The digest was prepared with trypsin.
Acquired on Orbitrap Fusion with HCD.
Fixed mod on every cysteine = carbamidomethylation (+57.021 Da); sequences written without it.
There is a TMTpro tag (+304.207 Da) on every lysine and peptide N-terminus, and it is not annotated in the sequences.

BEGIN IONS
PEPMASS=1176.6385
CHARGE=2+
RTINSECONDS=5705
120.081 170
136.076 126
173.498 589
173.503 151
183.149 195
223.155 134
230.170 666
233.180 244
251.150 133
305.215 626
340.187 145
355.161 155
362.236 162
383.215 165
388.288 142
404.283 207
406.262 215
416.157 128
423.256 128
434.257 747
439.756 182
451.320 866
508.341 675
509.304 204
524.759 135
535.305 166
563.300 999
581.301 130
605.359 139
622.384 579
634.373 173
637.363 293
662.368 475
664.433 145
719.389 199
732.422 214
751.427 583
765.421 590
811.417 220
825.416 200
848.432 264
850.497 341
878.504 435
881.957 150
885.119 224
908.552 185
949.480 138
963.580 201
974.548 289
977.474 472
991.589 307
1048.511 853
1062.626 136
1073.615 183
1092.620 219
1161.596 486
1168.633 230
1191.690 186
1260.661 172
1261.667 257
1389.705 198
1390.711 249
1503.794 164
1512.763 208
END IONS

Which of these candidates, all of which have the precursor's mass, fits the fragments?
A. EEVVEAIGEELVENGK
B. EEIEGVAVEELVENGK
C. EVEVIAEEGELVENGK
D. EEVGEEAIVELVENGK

It's D: EEVGEEAIVELVENGK. Looking at matched b and y ions, we get 12 for A, 11 for B, 11 for C and 18 for D.

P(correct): 0.99
Peak identities: 563.300 is b2+, 451.320 is y1+, 1048.511 is b7+, 434.257 is b1+, 508.341 is y2+, 305.215 is intact tag, 751.427 is y4+, 622.384 is y3+, 1161.596 is b8+, 662.368 is b3+, 977.474 is b6+, 850.497 is y5+, 848.432 is b5+, 1261.667 is b9+ M+1, 1390.711 is b10+ M+1, 1092.620 is y7+, 406.262 is a1+, 963.580 is y6+, 719.389 is b4+, 1389.705 is b10+, 1191.690 is y8+, 634.373 is a3+, 1260.661 is b9+, 535.305 is a2+, 605.359 is y3-NH3+, 949.480 is a6+